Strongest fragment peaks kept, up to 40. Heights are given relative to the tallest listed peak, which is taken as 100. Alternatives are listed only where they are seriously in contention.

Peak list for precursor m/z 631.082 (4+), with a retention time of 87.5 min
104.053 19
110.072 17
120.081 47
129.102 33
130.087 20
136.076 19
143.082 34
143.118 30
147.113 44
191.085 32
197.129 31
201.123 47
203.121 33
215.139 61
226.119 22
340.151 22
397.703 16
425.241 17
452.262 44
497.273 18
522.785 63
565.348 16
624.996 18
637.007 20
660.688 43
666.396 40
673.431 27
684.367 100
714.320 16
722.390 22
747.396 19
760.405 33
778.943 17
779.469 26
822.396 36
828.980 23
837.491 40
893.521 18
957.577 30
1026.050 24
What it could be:
1) EIDIAATLEHLRDQRPGMVQTK 0.90
Mods: none
Theoretical neutral mass: 2520.3119 Da
Explained intensity: 40%
From protein: Receptor-type tyrosine-protein phosphatase N2 (Ptprn2, P80560)
Position in protein: 957-978
Species: Mus musculus
Precursor neutral mass: 2520.299 Da
Residues whose order the peaks leave open: E1-I4, T7-D13, Q14-R15, P16-T21
Peak labels:
147.113	y1 +K
760.405	y7
522.785	y9 2+ +QR
637.007	y16 3+
660.688	y17 3+ +A
1026.050	y18 2+ +A
684.367	y18 3+
129.102	y1-H2O
130.087	y1-NH3
340.151	b3-H2O
215.139	a2
104.053	imm. M
110.072	imm. H

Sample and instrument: Material from Mus musculus was analysed. The sample: strain: C57BL/10J; extract: SDS lysate, MED FASP LysC and trypsin digest. Digested with trypsin. The measurements used Q Exactive HF as the mass spectrometer and HCD for fragmentation.